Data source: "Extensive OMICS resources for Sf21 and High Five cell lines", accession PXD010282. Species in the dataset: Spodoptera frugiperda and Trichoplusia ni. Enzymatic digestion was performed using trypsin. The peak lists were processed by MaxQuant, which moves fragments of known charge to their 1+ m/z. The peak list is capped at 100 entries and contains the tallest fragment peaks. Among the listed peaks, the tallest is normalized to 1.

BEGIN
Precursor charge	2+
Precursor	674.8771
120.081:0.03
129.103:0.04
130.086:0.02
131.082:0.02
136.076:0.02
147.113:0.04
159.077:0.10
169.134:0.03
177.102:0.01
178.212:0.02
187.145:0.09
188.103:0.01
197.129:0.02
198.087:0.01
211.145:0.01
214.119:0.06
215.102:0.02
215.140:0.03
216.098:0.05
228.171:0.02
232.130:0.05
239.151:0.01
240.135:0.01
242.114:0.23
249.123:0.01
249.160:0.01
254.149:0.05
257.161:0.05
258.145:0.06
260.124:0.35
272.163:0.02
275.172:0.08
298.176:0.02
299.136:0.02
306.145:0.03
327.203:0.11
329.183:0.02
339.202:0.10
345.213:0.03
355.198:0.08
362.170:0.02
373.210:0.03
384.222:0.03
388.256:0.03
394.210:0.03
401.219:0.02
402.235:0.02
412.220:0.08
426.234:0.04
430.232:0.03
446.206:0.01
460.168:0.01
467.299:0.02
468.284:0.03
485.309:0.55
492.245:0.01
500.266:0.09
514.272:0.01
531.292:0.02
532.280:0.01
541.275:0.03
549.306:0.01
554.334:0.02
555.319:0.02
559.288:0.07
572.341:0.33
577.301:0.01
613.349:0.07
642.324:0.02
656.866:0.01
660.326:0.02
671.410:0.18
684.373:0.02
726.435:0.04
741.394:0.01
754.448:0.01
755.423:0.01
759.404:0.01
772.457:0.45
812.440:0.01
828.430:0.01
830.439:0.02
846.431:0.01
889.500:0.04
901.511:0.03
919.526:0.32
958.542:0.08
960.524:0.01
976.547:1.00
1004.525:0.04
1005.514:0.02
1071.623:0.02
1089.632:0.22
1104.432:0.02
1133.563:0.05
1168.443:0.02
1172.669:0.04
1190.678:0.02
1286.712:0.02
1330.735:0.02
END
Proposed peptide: TGTLGFTVSPLQK
ID confidence: 99%
Calculated mass: 1347.7398 Da
Mass error: -0.1 ppm
Intensity explained: 83%
Cleavages seen: 11 of 12
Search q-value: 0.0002
Source protein: Arrestin domain-containing protein 17-like isoform X1 (LOC113503511, A0A7E5WKM4)
Organism: Trichoplusia ni
Observed mass: 1347.740 Da
Residues whose order the peaks leave open: T1-G2
Marked peaks: [(120.081, "immonium F"), (129.103, "y1-H2O"), (130.086, "y1-NH3"), (131.082, "a2"), (147.113, "y1"), (159.077, "b2"), (187.145, "int TL-CO"), (197.129, "int TL-H2O"), (211.145, "int PL"), (215.140, "int TL"), (232.130, "a3"), (242.114, "b3-H2O"), (249.123, "int FT"), (254.149, "int GTL-H2O"), (257.161, "y2-H2O"), (258.145, "y2-NH3"), (260.124, "b3"), (272.163, "int GTL"), (275.172, "y2"), (298.176, "int SPL"), (306.145, "int GFT"), (327.203, "y6-H2O²⁺"), (329.183, "int GTLG"), (339.202, "int PLQ"), (345.213, "a4"), (355.198, "b4-H2O"), (373.210, "b4"), (388.256, "y3"), (402.235, "a5"), (412.220, "b5-H2O"), (426.234, "int SPLQ"), (430.232, "b5"), (467.299, "y4-H2O"), (468.284, "y4-NH3"), (485.309, "y4"), (549.306, "a6"), (554.334, "y5-H2O"), (555.319, "y5-NH3"), (559.288, "b6-H2O"), (572.341, "y5"), (577.301, "b6"), (671.410, "y6"), (754.448, "y7-H2O"), (759.404, "b8-H2O"), (772.457, "y7"), (846.431, "b9-H2O"), (901.511, "y8-H2O"), (919.526, "y8"), (958.542, "y9-H2O"), (976.547, "y9"), (1071.623, "y10-H2O"), (1089.632, "y10"), (1172.669, "y11-H2O"), (1190.678, "y11")]